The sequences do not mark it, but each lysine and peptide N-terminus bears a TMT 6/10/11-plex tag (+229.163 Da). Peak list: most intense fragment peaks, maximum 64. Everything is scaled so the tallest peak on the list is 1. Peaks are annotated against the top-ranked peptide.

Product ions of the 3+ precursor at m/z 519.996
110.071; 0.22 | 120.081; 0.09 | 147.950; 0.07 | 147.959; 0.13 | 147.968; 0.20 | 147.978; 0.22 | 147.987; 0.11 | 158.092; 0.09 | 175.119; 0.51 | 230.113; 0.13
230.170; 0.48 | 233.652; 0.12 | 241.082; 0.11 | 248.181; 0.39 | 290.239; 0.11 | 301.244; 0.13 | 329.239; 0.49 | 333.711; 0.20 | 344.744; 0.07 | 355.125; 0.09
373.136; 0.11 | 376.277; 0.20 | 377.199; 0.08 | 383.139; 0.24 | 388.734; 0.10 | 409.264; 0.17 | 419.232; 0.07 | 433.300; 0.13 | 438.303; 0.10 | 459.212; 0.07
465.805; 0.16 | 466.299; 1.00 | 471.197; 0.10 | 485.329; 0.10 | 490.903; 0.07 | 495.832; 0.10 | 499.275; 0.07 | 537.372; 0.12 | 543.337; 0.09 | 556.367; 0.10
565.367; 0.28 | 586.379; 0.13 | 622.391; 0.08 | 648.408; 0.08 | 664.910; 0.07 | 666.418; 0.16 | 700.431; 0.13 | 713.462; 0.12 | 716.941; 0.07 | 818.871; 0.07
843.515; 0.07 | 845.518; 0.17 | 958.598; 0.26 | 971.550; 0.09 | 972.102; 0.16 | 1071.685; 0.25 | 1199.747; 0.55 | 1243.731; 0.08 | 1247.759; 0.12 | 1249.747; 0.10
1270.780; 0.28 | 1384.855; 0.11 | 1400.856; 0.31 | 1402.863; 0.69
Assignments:
175.12  y1 +R
713.46  y6
971.55  y8 +EE
845.52  b3 +KEE
958.60  b4 +L
1071.69  b5 +L
1199.75  b6 +Q
1270.78  b7 +A
158.09  y1-17
230.17  tag ion
Candidate sequences: {"KEELLQALR": "98%"}
Modified residues: only the fixed ones; Molecular formula: C64[13C]8H126N16[15N]2O19; Theoretical neutral mass: 1556.9656 Da; Backbone bonds with an ion: 7 of 8; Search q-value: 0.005; From protein: Exonuclease 3'-5' domain-containing protein 2 (EXD2, A0A8C0SIV0); Observed mass: 1556.966 Da; Stretches of unproven order: none

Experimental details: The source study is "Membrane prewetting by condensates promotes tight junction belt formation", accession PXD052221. Sample: Canis lupus familiaris. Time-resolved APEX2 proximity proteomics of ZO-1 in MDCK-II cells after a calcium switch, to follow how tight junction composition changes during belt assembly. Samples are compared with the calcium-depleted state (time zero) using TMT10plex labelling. Experimental condition: strain: MDCK-II. Protease for the digest: trypsin. Acquisition was done on Orbitrap Fusion Lumos.